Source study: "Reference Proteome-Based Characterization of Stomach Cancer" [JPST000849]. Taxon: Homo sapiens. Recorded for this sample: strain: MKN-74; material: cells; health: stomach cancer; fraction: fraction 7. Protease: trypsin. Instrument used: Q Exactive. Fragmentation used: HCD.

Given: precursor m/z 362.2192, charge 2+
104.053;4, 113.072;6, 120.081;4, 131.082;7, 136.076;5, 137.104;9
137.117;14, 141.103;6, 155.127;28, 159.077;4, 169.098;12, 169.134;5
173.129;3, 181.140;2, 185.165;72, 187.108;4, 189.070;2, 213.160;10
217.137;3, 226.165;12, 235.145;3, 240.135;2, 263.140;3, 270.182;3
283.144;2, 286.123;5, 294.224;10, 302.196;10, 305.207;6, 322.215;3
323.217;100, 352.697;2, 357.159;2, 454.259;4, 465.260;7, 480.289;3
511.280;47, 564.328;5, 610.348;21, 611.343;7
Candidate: LVGMPAK[Label:13C(6)15N(2)] (99%)
Elemental formula: C26[13C]6H58N6[15N]2O8S
Monoisotopic mass: 722.4240 Da
Cleavages seen: 6 of 6
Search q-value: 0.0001
Taxon: Homo sapiens
Observed mass: 722.424 Da
Stretches of unproven order: none
Peak labels:
mz,ion
323.217,y3
185.165,a2
511.280,y5
155.127,y1
610.348,y6
137.117,y1-H2O
226.165,y2
169.098,int PA
213.160,b2
305.207,y3-H2O
141.103,int PA-CO
286.123,int GMP
454.259,y4
104.053,Imm-M
270.182,b3
357.159,int GMPA
189.070,int GM